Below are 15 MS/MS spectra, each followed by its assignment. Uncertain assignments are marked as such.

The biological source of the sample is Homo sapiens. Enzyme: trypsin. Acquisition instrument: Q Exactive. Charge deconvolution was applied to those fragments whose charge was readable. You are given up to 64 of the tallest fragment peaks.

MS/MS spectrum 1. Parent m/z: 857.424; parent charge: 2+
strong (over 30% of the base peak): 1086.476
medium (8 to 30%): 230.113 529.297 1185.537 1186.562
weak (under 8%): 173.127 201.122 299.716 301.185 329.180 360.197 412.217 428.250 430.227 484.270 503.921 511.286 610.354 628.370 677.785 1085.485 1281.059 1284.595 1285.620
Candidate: TVTQVVPAEGQEN[+0.9840]GQR
Confidence: 80%
Close rivals: TVTQVVPAEGQ[+0.9840]ENGQR, probability 10%
Source protein: Apoptotic chromatin condensation inducer in the nucleus (ACIN1, Q9UKV3)
Position in protein: 920-935
Taxon: Homo sapiens
Fragment assignments (first sequence): y_3 (360.197), y_10 (1086.476), y_11 (1185.537), y_12 (1284.595), b_2 (201.122), b_4 (430.227), b_5 (529.297), b_6 (628.370), b_4-H2O (412.217), b_5-H2O (511.286), b_6-H2O (610.354), a_2 (173.127), internal TQ (230.113), internal VTQ (329.180), internal VTQV (428.250)

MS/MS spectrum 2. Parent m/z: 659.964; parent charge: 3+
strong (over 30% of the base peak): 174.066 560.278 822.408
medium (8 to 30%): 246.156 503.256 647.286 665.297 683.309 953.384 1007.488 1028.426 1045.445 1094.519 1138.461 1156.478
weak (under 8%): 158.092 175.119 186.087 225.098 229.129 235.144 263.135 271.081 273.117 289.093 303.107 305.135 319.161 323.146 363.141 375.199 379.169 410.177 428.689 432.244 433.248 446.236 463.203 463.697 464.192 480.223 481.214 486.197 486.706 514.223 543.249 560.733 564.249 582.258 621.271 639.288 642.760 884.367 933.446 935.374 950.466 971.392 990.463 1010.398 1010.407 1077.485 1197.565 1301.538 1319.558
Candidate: HSGSRSDEDRYQNGAE[+14.0157]R
Confidence: 35%
Close rivals: none
Fragment assignments: y_1 (175.119), y_4 (446.236), y_5 (560.278), y_8 (1007.488), b_2 (225.098), b_8++ (428.689), b_9 (971.392), b_9++ (486.197), b_10++ (564.249), y_1-NH3 (158.092), y_5-NH3 (543.249), y_8-NH3 (990.463), b_9-H2O (953.384)

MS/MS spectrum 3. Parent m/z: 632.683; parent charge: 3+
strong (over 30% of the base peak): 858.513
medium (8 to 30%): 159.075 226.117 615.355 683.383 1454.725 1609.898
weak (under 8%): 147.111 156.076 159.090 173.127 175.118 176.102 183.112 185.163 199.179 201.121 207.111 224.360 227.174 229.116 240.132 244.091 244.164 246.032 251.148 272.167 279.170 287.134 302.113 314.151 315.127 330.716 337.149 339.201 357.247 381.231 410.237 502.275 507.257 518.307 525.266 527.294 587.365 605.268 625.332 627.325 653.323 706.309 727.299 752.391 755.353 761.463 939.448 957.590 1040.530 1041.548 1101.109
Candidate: SAQPQLADQVPPLGHLPK
Confidence: 99%
Close rivals: none
Monoisotopic mass: 1895.0265 Da
Backbone bonds with an ion: 9 of 17
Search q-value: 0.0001
Source protein: DnaJ homolog subfamily C member 13 (DNAJC13, O75165)
Position in protein: 2036-2053
Taxon: Homo sapiens
Peptide ends: one end was not made by the enzyme
Fragment assignments: y_1 (147.111), y_2 (244.164), y_3 (357.247), y_7 (761.463), y_7++ (381.231), y_8 (858.513), y_9 (957.590), y_15 (1609.898), b_2 (159.075), b_3 (287.134), b_6 (625.332), b_9 (939.448), internal QP (226.117), internal DQ (244.091), internal HL (251.148), internal ADQ (315.127), internal PQL (339.201), internal PQLA (410.237), internal PPLGH (502.275), internal PLGHL (518.307), internal PQLAD (525.266), internal PPLGHL (615.355), internal PQLADQ (653.323)

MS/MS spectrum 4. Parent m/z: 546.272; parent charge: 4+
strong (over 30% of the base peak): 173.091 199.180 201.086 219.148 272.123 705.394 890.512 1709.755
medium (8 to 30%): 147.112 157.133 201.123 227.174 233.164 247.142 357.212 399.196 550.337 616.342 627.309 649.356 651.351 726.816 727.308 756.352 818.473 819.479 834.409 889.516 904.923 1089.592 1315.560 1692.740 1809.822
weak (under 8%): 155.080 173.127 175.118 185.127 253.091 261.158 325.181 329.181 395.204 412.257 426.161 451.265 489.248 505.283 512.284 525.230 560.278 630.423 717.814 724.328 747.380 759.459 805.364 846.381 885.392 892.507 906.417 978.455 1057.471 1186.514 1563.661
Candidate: ILFVTGVHEEATEEDIHDK
Confidence: 99%
Close rivals: none
Monoisotopic mass: 2181.0590 Da
Backbone bonds with an ion: 13 of 18
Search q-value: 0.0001
Source protein: RNA-binding protein 8A (RBM8A, Q9Y5S9)
Position in protein: 74-92
Taxon: Homo sapiens
Peptide ends: one end was not made by the enzyme
Fragment assignments: y_1 (147.112), y_3 (399.196), y_4 (512.284), y_5 (627.309), y_6 (756.352), y_7 (885.392), y_9 (1057.471), y_10 (1186.514), y_11 (1315.560), y_12++ (726.816), y_15 (1709.755), y_16++ (904.923), y_17++ (978.455), b_2 (227.174), y_12-H2O++ (717.814), y_15-NH3 (1692.740), y_15-H2O++ (846.381), a_2 (199.180), internal VTGV (357.212), internal TGVH (395.204)

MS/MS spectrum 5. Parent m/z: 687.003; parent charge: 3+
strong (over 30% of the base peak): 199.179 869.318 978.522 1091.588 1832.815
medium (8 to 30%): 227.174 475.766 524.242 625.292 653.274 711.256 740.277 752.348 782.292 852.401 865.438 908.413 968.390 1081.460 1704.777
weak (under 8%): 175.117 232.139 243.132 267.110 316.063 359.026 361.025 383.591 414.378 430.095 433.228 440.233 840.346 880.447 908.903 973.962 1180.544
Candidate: LIEGLSHEVIVSAAC[+305.0682]GR
Confidence: 85%
Close rivals: none
Monoisotopic mass: 2057.9874 Da
Backbone bonds with an ion: 10 of 16
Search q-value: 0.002
Source protein: Protein RCC2 (RCC2, Q9P258)
Position in protein: 195-211
Taxon: Homo sapiens
Fragment assignments: y_1 (175.117), y_2 (232.139), y_4 (711.256), y_5 (782.292), y_6 (869.318), y_7 (968.390), y_8 (1081.460), y_9 (1180.544), y_14++ (852.401), y_15 (1832.815), b_2 (227.174), b_8++ (440.233), b_9 (978.522), y_15-NH3++ (908.413), a_2 (199.179), internal IE (243.132), internal HE (267.110)

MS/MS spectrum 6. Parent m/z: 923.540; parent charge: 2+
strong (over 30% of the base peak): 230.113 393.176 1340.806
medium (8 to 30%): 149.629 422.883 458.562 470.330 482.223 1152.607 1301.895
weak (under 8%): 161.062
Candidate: TQYIPVLVDSFLPLLK
Confidence: 90%
Close rivals: none
Monoisotopic mass: 1845.0652 Da
Backbone bonds with an ion: 4 of 15
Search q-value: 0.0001
Source protein: Stalled ribosome sensor GCN1 (GCN1, Q92616)
Position in protein: 874-889
Taxon: Homo sapiens
Peptide ends: one end was not made by the enzyme
Fragment assignments: y_4 (470.330), y_12 (1340.806), b_2 (230.113), b_3 (393.176)

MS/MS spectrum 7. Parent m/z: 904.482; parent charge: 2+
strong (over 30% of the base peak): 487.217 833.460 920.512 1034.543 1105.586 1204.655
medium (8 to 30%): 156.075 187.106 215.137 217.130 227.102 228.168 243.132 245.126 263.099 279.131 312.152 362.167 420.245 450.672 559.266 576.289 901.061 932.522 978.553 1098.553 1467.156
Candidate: ELFDVVANPLVNDLIH
Confidence: 90%
Close rivals: none
Monoisotopic mass: 1806.9516 Da
Backbone bonds with an ion: 6 of 15
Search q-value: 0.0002
Source protein: Kinesin-like protein KIF23 (KIF23, Q02241)
Position in protein: 87-102
Taxon: Homo sapiens
Peptide ends: one end was not made by the enzyme
Fragment assignments: y_1 (156.075), y_8 (920.512), y_9 (1034.543), y_10 (1105.586), y_11 (1204.655), b_2 (243.132), b_4-H2O (487.217), a_2 (215.137), internal FD (263.099), internal FDV (362.167)

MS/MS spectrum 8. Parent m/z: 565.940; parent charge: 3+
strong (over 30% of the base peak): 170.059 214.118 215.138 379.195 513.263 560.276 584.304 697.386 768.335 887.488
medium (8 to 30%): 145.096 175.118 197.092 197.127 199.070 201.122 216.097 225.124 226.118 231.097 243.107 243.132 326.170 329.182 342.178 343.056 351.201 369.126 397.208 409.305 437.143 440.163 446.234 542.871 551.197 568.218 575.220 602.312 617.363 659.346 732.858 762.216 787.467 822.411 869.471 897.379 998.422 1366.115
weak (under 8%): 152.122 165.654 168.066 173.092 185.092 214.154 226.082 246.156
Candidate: VNQIGSVTESLQAC[+119.0041]K
Confidence: 70%
Close rivals: VNQIGSVTESIQAC[+119.0041]K, probability 15%
Fragment assignments (first sequence): y_2 (369.126), y_3 (440.163), y_4 (568.218), y_6 (768.335), y_7 (897.379), y_8 (998.422), b_2 (214.118), b_3 (342.178), y_4-NH3 (551.197), b_2-NH3 (197.092)

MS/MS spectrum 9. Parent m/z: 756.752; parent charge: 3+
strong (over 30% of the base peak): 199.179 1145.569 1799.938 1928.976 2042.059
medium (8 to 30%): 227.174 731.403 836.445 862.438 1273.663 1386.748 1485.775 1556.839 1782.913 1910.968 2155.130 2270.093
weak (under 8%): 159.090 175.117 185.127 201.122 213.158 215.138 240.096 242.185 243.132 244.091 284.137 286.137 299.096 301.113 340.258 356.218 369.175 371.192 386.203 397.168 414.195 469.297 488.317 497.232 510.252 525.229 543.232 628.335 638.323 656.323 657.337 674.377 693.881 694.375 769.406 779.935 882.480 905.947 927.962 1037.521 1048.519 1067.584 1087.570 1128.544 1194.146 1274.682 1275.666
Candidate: LLLEQDGIIKPWMGGEISLR
Confidence: 99%
Close rivals: none
Monoisotopic mass: 2267.2348 Da
Backbone bonds with an ion: 16 of 19
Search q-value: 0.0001
Source protein: Bifunctional ligase/repressor BirA (birA, P06709)
Position in protein: 298-317
Taxon: Escherichia coli
Peptide ends: one end was not made by the enzyme
Fragment assignments: y_1 (175.117), y_4 (488.317), y_6 (674.377), y_7 (731.403), y_8 (862.438), y_9 (1048.519), y_10 (1145.569), y_11 (1273.663), y_12 (1386.748), y_12++ (693.881), y_14 (1556.839), y_15++ (836.445), y_16 (1799.938), y_17 (1928.976), y_18 (2042.059), y_19 (2155.130), b_2 (227.174), b_3 (340.258), b_4 (469.297), b_7 (769.406), b_8 (882.480), y_10-NH3 (1128.544), y_11-H2O++ (628.335), y_16-NH3 (1782.913), y_17-H2O (1910.968), b_6-H2O (694.375), a_2 (199.179), internal IS (201.122), internal LE-CO (215.138), internal IK (242.185), internal LE (243.132), internal QD (244.091), internal PW (284.137), internal DGI (286.137), internal QDG (301.113), internal LLE (356.218), internal LEQ (371.192), internal QDGI (414.195), imm. W (159.090)

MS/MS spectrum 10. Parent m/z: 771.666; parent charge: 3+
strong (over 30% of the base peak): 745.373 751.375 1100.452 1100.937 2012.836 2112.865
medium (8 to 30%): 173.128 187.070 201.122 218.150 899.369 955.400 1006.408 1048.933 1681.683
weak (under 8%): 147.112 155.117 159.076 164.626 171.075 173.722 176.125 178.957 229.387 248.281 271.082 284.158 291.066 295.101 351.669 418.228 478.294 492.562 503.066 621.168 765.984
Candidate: unidentified

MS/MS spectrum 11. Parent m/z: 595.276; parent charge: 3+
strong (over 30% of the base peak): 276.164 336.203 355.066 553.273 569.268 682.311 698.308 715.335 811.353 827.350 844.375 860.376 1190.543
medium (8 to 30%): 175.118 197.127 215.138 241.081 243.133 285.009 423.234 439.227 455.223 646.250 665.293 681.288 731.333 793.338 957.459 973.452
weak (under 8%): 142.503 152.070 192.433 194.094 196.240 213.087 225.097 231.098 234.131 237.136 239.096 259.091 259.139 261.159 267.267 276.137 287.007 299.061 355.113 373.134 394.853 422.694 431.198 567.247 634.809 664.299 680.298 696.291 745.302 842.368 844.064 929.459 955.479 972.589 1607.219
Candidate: not identified

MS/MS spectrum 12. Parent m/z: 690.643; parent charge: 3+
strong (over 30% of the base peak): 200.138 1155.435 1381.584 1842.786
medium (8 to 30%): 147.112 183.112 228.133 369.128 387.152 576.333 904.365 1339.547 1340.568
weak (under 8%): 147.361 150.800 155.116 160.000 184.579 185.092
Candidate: NLDSTTVAIHDEEIYC[+119.0041]K
Confidence: 40%
Close rivals: none
Fragment assignments: y_1 (147.112), y_2 (369.128), y_8 (1155.435), y_10 (1339.547), y_15 (1842.786), b_2 (228.133), a_2 (200.138)

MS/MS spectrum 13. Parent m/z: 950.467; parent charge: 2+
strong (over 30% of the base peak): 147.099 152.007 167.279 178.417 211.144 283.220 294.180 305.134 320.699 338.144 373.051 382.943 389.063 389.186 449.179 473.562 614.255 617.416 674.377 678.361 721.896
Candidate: EAHEFSNTYGFPIIFK
Confidence: 55%
Close rivals: none
Fragment assignments: y_2 (294.180), b_3 (338.144), b_5 (614.255), b_4-H2O (449.179)

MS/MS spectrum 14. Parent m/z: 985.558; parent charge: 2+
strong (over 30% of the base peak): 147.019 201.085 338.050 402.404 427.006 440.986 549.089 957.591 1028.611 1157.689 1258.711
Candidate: AELADVLTEAVVDSILAIK
Confidence: 60%
Close rivals: none
Fragment assignments: y_9 (957.591), y_11 (1157.689), y_12 (1258.711), b_2 (201.085)

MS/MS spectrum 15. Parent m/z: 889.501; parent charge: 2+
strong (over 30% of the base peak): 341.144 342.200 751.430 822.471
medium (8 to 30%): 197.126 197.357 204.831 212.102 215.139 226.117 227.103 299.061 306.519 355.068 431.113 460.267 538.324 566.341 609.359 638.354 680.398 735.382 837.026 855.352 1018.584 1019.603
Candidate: NPEILAIAPVLLDALTD
Confidence: 85%
Close rivals: none
Monoisotopic mass: 1776.9873 Da
Backbone bonds with an ion: 6 of 16
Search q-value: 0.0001
Source protein: Stalled ribosome sensor GCN1 (GCN1, Q92616)
Position in protein: 1571-1587
Taxon: Homo sapiens
Peptide ends: one end was not made by the enzyme
Fragment assignments: b_2 (212.102), b_3 (341.144), b_6 (638.354), b_7 (751.430), b_8 (822.471), b_10 (1018.584), internal LLD (342.200), internal PVLLD (538.324), internal PVLLDA (609.359)